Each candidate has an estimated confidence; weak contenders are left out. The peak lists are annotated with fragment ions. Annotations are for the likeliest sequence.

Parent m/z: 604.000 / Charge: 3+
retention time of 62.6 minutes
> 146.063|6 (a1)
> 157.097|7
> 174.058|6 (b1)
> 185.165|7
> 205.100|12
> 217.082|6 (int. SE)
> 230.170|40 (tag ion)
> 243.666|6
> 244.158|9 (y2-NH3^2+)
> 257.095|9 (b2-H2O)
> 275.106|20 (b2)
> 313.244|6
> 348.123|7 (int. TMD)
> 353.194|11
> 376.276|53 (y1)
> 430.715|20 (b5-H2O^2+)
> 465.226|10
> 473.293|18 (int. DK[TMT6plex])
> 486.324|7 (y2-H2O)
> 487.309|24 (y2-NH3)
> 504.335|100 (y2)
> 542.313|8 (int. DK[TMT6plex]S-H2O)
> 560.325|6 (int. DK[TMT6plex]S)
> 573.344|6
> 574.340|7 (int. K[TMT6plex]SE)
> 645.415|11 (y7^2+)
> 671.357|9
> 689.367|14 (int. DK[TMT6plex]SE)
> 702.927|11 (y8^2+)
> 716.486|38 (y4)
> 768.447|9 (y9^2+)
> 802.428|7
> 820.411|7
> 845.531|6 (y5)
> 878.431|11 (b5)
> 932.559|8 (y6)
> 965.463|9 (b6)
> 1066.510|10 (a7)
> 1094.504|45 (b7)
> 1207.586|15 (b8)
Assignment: [Acetyl]-MTMDK[TMT6plex]SELVQK[TMT6plex] [0.99]
Formula: C72[13C]8H138N16[15N]2O24S2; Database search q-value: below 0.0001; Source protein: 14-3-3 protein beta/alpha (YWHAB, P31946); Location: 1-11; Taxon: Homo sapiens; Residues whose order the peaks leave open: none

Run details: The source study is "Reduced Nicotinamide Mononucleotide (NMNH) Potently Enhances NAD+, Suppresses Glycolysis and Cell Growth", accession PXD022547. Organism of origin: Homo sapiens. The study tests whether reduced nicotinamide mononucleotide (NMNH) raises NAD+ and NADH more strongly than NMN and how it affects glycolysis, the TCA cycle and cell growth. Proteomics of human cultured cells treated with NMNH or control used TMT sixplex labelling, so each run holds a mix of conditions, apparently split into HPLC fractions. The sample: material: cultured cells. Digested with trypsin. Instrument = Orbitrap Fusion Lumos; fragmentation = HCD.